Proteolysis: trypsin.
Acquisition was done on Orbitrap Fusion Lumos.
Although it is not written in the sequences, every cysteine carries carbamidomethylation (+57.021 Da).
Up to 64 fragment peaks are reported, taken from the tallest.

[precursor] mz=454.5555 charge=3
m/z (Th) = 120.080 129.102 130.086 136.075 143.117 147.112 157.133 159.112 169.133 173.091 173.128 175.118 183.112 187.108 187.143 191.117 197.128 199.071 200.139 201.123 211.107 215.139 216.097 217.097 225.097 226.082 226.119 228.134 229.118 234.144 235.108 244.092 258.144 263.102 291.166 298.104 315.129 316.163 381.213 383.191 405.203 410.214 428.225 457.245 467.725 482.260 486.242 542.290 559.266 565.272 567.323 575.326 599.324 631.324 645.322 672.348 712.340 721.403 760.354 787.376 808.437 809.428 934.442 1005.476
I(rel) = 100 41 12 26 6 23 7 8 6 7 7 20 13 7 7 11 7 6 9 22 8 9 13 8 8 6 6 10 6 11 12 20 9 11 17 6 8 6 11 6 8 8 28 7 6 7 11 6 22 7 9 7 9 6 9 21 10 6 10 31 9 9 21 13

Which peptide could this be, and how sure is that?
1. INEAFDLMHSGK | 99%

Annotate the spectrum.
120.08 (imm(F)) | 129.10 (y1-H2O) | 130.09 (y1-NH3) | 147.11 (y1) | 187.11 (y2-NH3) | 200.14 (a2) | 201.12 (internal DL-CO) | 211.11 (b2-NH3) | 216.10 (internal NE-CO) | 225.10 (internal HS) | 226.08 (internal NE-H2O) | 228.13 (b2) | 229.12 (internal DL) | 235.11 (internal FD-CO) | 244.09 (internal NE) | 263.10 (internal FD) | 291.17 (y3) | 315.13 (internal NEA) | 410.21 (y4-H2O) | 428.23 (y4) | 467.73 (y8++) | 559.27 (y5) | 672.35 (y6) | 787.38 (y7) | 1005.48 (y9)

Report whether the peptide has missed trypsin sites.
None were missed.

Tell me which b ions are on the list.
b2.